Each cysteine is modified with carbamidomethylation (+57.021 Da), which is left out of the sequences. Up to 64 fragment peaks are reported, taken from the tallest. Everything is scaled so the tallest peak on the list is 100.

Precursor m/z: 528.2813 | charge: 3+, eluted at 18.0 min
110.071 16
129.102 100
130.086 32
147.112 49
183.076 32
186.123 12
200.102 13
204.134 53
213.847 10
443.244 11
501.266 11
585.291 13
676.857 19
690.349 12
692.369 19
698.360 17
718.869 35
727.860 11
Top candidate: AQGGRVEEREGPLGK
Certainty: fairly high, 90%
Modifications: none
Monoisotopic mass: 1581.8223 Da
Backbone bonds with an ion: 5 of 14
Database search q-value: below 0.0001
Stretches of unproven order: A1-Q2, G3-E7, E8-G11, P12-L13
Ions assigned:
129.102 y1-H2O
130.086 y1-NH3
147.112 y1
183.076 b2-NH3
186.123 y2-H2O
200.102 b2
204.134 y2
443.244 y8^2
585.291 b11^2
690.349 b13^2
692.369 y13^2
698.360 b7
718.869 b14^2

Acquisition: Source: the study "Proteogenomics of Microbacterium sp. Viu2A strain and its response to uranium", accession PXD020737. Sample source (organism): Microbacterium sp. Experimental condition: strain: Viu2A. Cleavage enzyme: trypsin. Run on Q Exactive HF.